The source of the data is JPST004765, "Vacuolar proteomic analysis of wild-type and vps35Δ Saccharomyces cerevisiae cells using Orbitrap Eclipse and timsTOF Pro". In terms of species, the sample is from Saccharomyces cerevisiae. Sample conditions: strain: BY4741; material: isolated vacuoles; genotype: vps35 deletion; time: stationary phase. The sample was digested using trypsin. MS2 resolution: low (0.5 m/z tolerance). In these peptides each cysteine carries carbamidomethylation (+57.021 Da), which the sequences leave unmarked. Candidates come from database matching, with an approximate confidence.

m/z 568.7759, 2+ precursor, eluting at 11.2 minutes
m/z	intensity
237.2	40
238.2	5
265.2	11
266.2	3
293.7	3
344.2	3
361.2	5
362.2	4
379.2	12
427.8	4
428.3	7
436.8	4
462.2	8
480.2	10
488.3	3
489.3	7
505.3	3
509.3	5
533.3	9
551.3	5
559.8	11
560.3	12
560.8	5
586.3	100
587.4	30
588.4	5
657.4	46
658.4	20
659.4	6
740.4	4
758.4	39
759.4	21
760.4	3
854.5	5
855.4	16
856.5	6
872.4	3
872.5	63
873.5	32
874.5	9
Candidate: TYNTAPQWR [99%]
Chemical formula: C51H73N15O15
Precursor error: -3.3 ppm
Share of listed intensity explained: 86%
Cleavages seen: 5 of 8
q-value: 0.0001
Taxon: Saccharomyces cerevisiae
Annotated peaks:
237.2	a2
265.2	b2
293.7	y4 2+
344.2	y2-NH3
379.2	b3
436.8	y7 2+
462.2	b4-H2O
480.2	b4
489.3	y3
533.3	b5-H2O
551.3	b5
559.8	prec-H2O 2+
586.3	y4
587.4	y4 M+1
657.4	y5
658.4	y5 M+1
740.4	y6-H2O
758.4	y6
759.4	y6 M+1
854.5	y7-H2O
855.4	y7-NH3
856.5	y7-NH3 M+1
872.5	y7
873.5	y7 M+1